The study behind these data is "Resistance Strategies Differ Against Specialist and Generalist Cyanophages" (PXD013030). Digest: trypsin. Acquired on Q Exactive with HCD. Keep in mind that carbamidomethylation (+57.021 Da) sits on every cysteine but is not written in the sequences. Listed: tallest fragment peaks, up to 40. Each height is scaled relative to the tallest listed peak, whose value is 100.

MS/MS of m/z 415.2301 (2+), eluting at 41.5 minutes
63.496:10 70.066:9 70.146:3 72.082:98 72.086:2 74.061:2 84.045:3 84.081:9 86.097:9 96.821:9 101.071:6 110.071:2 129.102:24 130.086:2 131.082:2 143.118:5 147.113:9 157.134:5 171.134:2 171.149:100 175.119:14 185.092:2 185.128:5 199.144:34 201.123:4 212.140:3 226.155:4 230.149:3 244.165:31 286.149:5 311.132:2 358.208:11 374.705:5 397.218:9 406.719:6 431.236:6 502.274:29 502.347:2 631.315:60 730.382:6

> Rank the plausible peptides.
* VVEAQQR: secure

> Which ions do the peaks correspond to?
171.149 a2
72.082 imm V
631.315 y5
199.144 b2
502.274 y4
175.119 y1
406.719 precursor-NH3(2+)
730.382 y6
101.071 imm Q
431.236 y3
286.149 y2-NH3
84.045 imm E-H2O

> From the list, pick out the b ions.
b2.